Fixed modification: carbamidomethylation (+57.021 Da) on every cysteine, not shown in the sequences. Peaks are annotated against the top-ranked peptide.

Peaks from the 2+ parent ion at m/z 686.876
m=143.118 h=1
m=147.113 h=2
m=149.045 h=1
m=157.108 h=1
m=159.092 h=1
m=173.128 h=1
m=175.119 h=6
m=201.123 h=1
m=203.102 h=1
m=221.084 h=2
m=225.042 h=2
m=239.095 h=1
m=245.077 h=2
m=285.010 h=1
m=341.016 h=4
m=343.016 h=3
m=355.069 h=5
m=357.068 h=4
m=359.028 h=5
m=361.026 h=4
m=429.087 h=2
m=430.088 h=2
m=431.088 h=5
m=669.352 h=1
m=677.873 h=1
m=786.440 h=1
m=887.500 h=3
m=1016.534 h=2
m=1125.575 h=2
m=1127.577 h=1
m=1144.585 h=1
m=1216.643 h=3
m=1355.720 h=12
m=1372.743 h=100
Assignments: 157.108 y1-H2O, 159.092 Imm-W, 175.119 y1, 677.873 p-H2O++, 1127.577 b10, 1216.643 y11, 1372.743 p
Match: RWSQLLANSAAR (0.90)
Modified residues: none
Theoretical neutral mass: 1371.7371 Da
Cleavages seen: 3 of 11
Protein: Spectrin alpha chain, non-erythrocytic 1 (SPTAN1, Q13813)
Precursor neutral mass: 1371.737 Da
Order not fixed by the main ion series: W2-A10

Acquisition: The sample analysed here came from Homo sapiens. The sample: material: laser-microdissected glomeruli (FFPE kidney biopsy); clinical group: C3 glomerulonephritis. Digested with trypsin.